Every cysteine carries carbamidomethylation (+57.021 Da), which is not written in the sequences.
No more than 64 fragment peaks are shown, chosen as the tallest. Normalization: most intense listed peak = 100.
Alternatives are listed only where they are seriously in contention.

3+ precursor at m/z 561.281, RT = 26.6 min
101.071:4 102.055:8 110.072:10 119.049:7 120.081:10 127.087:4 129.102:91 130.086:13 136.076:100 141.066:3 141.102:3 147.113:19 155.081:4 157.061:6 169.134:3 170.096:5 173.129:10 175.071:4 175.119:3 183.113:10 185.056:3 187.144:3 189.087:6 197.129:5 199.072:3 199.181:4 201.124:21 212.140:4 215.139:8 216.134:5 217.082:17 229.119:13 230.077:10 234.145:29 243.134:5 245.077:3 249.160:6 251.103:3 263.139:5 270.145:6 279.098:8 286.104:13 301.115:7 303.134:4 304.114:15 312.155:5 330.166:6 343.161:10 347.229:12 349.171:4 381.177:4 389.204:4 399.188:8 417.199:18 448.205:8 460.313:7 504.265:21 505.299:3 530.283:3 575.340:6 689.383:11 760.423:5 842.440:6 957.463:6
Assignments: y1 +K (147.11); y2 +S (234.15); y3 +L (347.23); y4 +L (460.31); y5 +D (575.34); y6 +N (689.38); y7 +A (760.42); b2 +IS (201.12); b4 +SE (417.20); b5 +L (530.28); y1-18 (129.10); y1-17 (130.09); y2-18 (216.13); b2-18 (183.11); b3-18 (270.15); b4-18 (399.19); a2 (173.13); a4 (389.20); internal SS-18 (157.06); internal SS (175.07); internal SE-28 (189.09); internal SE-18 (199.07); internal EL-28 (215.14); internal SE (217.08); internal DL (229.12); internal DN (230.08); internal EL (243.13); internal YD-28 (251.10); internal YD (279.10); internal SSE-18 (286.10); internal DNA (301.12); internal SSE (304.11); internal SEL-18 (312.16); internal SEL (330.17); internal NDL (343.16); immonium E (102.06); immonium Y (136.08)
Putative peptide: ISSELYDNANDLLSK
Assignment confidence: 0.99
Alternatives: n/a
Modifications: none
Elemental formula: C72H116N18O28
Matched intensity: 78%
Bond coverage: 10 of 14
Protein match: Complement C8 alpha chain (C8A, A0A5F5PQS3)
Protein positions: 228-242
Taxon: Equus caballus
Neutral mass: 1680.821 Da
Order taken from the database: I1-S2, S3-E4, Y6-N8

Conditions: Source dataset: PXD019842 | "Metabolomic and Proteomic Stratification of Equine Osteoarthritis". Species sampled: Equus caballus. Recorded for this sample: material: synovial fluid; extract: ProteoMiner depleted. enzyme=trypsin. The mass spectrometer used for acquisition was Q Exactive.